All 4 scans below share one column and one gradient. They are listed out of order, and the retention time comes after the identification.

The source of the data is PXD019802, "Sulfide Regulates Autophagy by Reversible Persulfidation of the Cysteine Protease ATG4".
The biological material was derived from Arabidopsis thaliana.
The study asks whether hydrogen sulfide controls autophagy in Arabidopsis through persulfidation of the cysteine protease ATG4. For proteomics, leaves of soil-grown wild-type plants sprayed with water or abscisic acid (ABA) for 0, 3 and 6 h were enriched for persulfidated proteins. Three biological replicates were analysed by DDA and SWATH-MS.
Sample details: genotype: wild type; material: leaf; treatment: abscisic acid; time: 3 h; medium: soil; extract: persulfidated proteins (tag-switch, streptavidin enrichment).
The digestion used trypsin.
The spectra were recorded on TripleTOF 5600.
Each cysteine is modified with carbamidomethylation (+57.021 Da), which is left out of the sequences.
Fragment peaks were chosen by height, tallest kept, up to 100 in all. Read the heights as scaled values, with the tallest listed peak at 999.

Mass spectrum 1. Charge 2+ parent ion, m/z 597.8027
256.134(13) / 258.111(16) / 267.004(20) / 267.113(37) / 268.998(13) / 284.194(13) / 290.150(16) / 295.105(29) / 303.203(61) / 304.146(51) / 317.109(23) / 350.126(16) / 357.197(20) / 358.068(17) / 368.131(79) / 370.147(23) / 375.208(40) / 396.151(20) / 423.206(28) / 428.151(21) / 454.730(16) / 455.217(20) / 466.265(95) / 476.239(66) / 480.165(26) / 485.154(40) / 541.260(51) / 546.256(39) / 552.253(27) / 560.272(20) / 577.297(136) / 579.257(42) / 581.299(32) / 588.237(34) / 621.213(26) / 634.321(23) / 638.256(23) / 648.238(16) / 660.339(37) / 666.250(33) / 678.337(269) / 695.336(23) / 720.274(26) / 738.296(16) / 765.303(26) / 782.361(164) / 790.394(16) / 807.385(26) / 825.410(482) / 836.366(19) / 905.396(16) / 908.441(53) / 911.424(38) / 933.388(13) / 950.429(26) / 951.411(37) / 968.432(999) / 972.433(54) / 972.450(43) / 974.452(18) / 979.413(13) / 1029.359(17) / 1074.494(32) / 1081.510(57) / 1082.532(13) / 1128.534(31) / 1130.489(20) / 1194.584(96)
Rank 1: LIGESNDYVGK, very strong, 99%
Annotated peaks: 303.20: y3 | 466.27: y4 | 581.30: y5 | 695.34: y6 | 782.36: y7 | 911.42: y8 | 968.43: y9 | 1081.51: y10 | 541.26: y10++ | 284.19: b3 | 950.43: y9-H2O | 951.41: y9-NH3 | 974.45: b9-NH3 | 317.11: int SND
RT (min): 53.2

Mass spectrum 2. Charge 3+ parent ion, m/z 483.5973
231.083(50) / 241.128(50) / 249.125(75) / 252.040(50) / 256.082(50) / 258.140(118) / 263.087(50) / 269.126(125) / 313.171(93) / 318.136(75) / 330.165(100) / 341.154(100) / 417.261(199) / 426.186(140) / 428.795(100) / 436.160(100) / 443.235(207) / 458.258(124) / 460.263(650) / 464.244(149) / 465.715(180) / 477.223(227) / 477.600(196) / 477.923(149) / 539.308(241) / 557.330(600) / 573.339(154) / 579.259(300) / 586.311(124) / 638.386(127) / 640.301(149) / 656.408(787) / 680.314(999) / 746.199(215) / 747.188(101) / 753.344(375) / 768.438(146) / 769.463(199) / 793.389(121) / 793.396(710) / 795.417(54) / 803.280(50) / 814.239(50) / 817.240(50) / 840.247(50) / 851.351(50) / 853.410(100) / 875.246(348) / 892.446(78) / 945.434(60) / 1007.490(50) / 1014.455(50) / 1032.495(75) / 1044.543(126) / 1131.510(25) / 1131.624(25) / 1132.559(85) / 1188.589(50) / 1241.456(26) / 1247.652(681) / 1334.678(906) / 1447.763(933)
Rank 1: KTVEVVLTDTSEK, very strong, 99%
Annotated peaks: 464.24: y4 | 579.26: y5 | 680.31: y6 | 793.40: y7 | 892.45: y8 | 458.26: b4 | 557.33: b5 | 656.41: b6 | 258.14: y2-H2O | 638.39: b6-H2O | 477.60: precursor-H2O+++ | 477.92: precursor-NH3+++ | 330.17: int TVE
RT (min): 52.5

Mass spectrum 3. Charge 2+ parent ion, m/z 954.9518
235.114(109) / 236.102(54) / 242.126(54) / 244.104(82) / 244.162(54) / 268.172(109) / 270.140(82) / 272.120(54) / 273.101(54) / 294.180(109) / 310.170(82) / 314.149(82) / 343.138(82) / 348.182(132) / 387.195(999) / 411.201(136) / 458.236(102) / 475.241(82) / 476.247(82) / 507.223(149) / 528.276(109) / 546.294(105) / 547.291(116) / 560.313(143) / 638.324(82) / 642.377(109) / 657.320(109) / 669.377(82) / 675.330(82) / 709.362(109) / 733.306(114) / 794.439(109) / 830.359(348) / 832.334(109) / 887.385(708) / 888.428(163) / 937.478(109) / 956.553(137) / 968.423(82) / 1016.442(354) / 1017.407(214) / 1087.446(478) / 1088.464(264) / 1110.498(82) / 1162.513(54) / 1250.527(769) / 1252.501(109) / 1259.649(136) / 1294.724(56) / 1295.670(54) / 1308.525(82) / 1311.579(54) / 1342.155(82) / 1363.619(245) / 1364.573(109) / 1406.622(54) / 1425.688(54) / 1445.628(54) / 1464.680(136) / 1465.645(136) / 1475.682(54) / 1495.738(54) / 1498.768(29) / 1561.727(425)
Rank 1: AYLPTLYAEGPSGSDPDR, very strong, 99%
Annotated peaks: 387.20: y3 | 733.31: y7 | 830.36: y8 | 887.39: y9 | 1016.44: y10 | 1087.45: y11 | 1250.53: y12 | 1363.62: y13 | 1464.68: y14 | 1561.73: y15 | 546.29: b5 | 528.28: b5-H2O | 675.33: int PTLYAE
RT (min): 80.6

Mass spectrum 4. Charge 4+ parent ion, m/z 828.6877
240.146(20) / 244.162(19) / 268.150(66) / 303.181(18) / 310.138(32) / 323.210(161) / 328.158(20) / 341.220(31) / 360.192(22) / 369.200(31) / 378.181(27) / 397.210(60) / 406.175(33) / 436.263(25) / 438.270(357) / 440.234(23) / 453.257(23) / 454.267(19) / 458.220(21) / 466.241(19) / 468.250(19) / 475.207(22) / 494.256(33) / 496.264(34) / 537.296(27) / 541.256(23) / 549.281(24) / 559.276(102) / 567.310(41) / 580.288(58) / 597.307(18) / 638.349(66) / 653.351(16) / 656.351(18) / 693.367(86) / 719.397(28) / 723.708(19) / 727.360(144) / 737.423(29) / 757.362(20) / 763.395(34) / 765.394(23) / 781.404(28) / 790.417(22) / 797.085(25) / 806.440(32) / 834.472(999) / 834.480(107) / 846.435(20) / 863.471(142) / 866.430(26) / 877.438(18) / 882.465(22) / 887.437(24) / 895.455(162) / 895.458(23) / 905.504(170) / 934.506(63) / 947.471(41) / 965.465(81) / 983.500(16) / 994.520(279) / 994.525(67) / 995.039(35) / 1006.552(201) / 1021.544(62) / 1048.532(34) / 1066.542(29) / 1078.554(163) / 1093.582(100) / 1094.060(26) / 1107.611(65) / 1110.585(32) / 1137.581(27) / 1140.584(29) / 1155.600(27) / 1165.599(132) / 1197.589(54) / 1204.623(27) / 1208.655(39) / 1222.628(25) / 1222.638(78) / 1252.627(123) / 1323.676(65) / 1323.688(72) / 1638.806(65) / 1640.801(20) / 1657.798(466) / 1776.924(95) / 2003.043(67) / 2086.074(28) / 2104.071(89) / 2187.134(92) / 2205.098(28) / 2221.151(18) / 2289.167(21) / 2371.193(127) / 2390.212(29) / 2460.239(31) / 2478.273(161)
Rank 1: KEEATPAPAVVETPVKEPETTTTAPVAEPPKP, very strong, 99%
Annotated peaks: 244.16: y2 | 341.22: y3 | 438.27: y4 | 567.31: y5 | 638.35: y6 | 737.42: y7 | 834.47: y8 | 905.50: y9 | 453.26: y9++ | 1006.55: y10 | 1107.61: y11 | 1208.66: y12 | 995.04: y19++ | 806.44: y23+++ | 458.22: b4 | 559.28: b5 | 727.36: b7 | 895.46: b9 | 994.52: b10 | 1093.58: b11 | 1222.63: b12 | 1323.68: b13 | 1776.92: b17 | 2003.04: b19 | 2104.07: b20 | 2205.10: b21 | 2478.27: b24 | 323.21: y3-H2O | 719.40: y7-H2O | 541.26: b5-H2O | 877.44: b9-H2O | 1204.62: b12-H2O | 2086.07: b20-H2O | 2187.13: b21-H2O | 1094.06: b21-H2O++ | 2289.17: b22-NH3 | 2390.21: b23-NH3 | 2460.24: b24-H2O | 397.21: int PVAE | 454.27: int PVKE | 494.26: int PVAEP
RT (min): 68.6